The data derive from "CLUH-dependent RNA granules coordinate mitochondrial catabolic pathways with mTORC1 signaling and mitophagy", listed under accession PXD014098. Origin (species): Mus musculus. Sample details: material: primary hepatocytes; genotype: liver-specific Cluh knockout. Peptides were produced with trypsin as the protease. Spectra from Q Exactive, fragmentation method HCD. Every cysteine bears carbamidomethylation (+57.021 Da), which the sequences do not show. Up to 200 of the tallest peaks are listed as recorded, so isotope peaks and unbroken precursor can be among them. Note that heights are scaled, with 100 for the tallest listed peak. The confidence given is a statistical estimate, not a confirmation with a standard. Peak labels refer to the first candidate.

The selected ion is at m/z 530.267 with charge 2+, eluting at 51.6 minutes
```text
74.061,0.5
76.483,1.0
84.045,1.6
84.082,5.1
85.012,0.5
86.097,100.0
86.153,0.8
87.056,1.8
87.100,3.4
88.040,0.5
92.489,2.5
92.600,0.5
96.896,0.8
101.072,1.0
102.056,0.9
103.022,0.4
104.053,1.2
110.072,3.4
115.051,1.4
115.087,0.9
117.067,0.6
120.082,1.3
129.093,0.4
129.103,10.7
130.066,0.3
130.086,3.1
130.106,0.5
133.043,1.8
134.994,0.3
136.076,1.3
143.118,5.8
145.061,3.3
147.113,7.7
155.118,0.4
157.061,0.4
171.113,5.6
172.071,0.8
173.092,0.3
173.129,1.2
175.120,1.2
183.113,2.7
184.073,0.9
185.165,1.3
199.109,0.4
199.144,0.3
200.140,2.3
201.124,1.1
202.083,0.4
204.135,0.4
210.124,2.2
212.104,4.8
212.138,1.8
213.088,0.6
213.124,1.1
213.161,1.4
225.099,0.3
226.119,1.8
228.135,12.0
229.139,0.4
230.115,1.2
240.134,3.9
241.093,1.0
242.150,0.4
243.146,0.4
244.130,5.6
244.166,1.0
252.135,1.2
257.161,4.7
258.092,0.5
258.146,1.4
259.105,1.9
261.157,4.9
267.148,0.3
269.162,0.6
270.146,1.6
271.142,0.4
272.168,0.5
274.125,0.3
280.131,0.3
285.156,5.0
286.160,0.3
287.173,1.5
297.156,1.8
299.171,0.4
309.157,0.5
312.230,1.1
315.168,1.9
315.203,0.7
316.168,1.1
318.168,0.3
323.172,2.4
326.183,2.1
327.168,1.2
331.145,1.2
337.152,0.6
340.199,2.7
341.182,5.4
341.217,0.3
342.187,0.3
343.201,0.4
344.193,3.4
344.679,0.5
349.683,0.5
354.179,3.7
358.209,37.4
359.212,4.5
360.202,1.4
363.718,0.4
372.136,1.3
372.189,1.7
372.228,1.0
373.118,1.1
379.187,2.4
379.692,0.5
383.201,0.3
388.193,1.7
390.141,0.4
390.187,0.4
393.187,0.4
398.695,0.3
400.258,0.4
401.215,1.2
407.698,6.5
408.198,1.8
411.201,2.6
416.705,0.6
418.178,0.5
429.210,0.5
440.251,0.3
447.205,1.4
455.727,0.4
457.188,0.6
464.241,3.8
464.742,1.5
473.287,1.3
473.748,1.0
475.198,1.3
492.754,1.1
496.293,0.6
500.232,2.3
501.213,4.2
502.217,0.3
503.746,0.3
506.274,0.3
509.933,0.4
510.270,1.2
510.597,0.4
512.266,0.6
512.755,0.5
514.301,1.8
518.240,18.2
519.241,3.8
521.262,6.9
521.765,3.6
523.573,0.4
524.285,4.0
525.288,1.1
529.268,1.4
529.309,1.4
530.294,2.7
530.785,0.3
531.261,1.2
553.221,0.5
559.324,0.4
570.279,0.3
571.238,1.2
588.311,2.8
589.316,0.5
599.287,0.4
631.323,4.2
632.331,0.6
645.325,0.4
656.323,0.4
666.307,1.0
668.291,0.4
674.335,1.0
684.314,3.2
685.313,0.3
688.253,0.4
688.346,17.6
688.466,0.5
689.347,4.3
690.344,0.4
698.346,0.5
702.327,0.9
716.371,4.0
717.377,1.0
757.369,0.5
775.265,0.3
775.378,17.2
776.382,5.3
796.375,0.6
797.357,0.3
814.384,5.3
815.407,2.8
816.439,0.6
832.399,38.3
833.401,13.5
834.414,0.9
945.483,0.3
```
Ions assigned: 147.113: y1 +K, 261.157: y2 +N, 358.209: y3 +P, 518.240: y4 +C, 631.323: y5 +I, 688.346: y6 +G, 344.679: y6^2, 775.378: y7 +S, 388.193: y7^2, 832.399: y8 +G, 416.705: y8^2, 945.483: y9 +L, 115.051: b2 +GG, 228.135: b3 +L, 285.156: b4 +G, 372.189: b5 +S, 429.210: b6 +G, 702.327: b8 +IC, 129.103: y1-H2O, 130.086: y1-NH3, 243.146: y2-H2O, 244.130: y2-NH3, 340.199: y3-H2O, 341.182: y3-NH3, 500.232: y4-H2O, 501.213: y4-NH3, 757.369: y7-H2O, 379.187: y7-H2O^2, 814.384: y8-H2O, 407.698: y8-H2O^2, 464.241: y9-H2O^2, 492.754: y10-H2O^2, 210.124: b3-H2O, 267.148: b4-H2O, 354.179: b5-H2O, 411.201: b6-H2O, 524.285: b7-H2O, 684.314: b8-H2O, 87.056: a2, 200.140: a3, 257.161: a4, 344.193: a5, 401.215: a6, 674.335: a8, 521.262: p-H2O^2, 117.067: int. GS-CO, 143.118: int. GL-CO, 145.061: int. GS, 171.113: int. GL, 184.073: int. GSG-H2O, 202.083: int. GSG, 212.104: int. PN, 240.134: int. LGS-H2O, 258.092: int. CP, 258.146: int. LGS, 315.168: int. GLGS, 331.145: int. GIC, 372.136: int. CPN, 418.178: int. SGIC, 84.082: Imm-K-NH3, 86.097: Imm-L/I, 133.043: Imm-C(cam), 87.100: Imm-L/I 13C, 130.106: y1-H2O 13C, 229.139: b3 13C, 286.160: b4 13C, 342.187: y3-NH3 13C, 359.212: y3 13C, 379.692: y7-H2O^2 13C, 408.198: y8-H2O^2 13C, 464.742: y9-H2O^2 13C, 502.217: y4-NH3 13C, 519.241: y4 13C, 521.765: p-H2O^2 13C, 525.288: b7-H2O 13C, 632.331: y5 13C, 685.313: b8-H2O 13C, 689.347: y6 13C, 690.344: y6 13C2, 776.382: y7 13C, 833.401: y8 13C
Potential peptides:
#1 GGLGSGICPNK (99%)
Modifications: only the fixed ones
Formula: C43H74N14O15S
Matched intensity: 80%
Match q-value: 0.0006
Precursor neutral mass: 1058.519 Da
Termini: one end was not made by the enzyme
Residues whose order the peaks leave open: none